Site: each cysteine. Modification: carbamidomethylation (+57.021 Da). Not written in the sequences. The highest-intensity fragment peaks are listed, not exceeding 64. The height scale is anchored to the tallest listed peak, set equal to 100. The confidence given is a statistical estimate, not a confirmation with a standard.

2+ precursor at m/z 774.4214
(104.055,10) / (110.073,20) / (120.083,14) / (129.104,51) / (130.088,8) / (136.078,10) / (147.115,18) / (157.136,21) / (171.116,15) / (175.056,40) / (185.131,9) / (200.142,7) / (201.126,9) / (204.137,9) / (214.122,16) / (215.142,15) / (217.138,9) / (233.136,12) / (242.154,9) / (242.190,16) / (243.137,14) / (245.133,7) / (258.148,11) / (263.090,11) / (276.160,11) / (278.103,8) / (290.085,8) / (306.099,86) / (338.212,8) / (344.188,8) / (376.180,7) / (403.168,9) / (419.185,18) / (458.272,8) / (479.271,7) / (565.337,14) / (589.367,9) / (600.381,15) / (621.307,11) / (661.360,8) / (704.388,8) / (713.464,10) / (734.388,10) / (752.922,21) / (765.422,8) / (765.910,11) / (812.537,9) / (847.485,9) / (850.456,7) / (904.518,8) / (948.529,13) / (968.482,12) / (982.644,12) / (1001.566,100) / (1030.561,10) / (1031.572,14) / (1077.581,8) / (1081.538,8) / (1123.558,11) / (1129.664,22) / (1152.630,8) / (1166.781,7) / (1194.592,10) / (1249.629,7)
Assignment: (carb)-MMIKPSIDSLLEK
Est. probability: 90%
Mods: carbamylation on the N-terminus
Calculated mass: 1546.8099 Da
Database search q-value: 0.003
From protein: DNA-directed RNA polymerase subunit omega (rpoZ, A0A291KIU7)
Species: Brochothrix thermosphacta
Precursor neutral mass: 1546.828 Da
Order taken from the database: S6-I7, S9-L11
Labelled peaks:
(104.055,10) [imm. M] / (110.073,20) [none] / (120.083,14) [none] / (129.104,51) [y1-H2O] / (130.088,8) [y1-NH3] / (136.078,10) [none] / (147.115,18) [y1] / (157.136,21) [none] / (171.116,15) [none] / (175.056,40) [b1] / (185.131,9) [none] / (200.142,7) [none] / (201.126,9) [none] / (204.137,9) [none] / (214.122,16) [none] / (215.142,15) [none] / (217.138,9) [none] / (233.136,12) [none] / (242.154,9) [none] / (242.190,16) [none] / (243.137,14) [none] / (245.133,7) [none] / (258.148,11) [y2-H2O] / (263.090,11) [none] / (276.160,11) [y2] / (278.103,8) [a2] / (290.085,8) [none] / (306.099,86) [b2] / (338.212,8) [none] / (344.188,8) [y6-NH3 2+] / (376.180,7) [none] / (403.168,9) [none] / (419.185,18) [b3] / (458.272,8) [none] / (479.271,7) [none] / (565.337,14) [y10 2+] / (589.367,9) [y5] / (600.381,15) [none] / (621.307,11) [none] / (661.360,8) [none] / (704.388,8) [y6] / (713.464,10) [none] / (734.388,10) [none] / (752.922,21) [none] / (765.422,8) [p-H2O 2+] / (765.910,11) [p-NH3 2+] / (812.537,9) [none] / (847.485,9) [none] / (850.456,7) [none] / (904.518,8) [y8] / (948.529,13) [none] / (968.482,12) [none] / (982.644,12) [none] / (1001.566,100) [y9] / (1030.561,10) [none] / (1031.572,14) [none] / (1077.581,8) [none] / (1081.538,8) [none] / (1123.558,11) [none] / (1129.664,22) [y10] / (1152.630,8) [none] / (1166.781,7) [none] / (1194.592,10) [none] / (1249.629,7) [none]

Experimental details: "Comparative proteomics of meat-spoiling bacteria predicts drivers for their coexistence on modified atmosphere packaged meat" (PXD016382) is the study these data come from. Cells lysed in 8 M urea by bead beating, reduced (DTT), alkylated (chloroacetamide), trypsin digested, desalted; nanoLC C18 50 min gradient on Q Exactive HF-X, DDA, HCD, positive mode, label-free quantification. Experimental condition: material: bacterial cells; medium: meat simulation medium; time: exponential growth phase. The peptides result from digestion with trypsin. MS instrument: Q Exactive HF-X | fragmentation: HCD.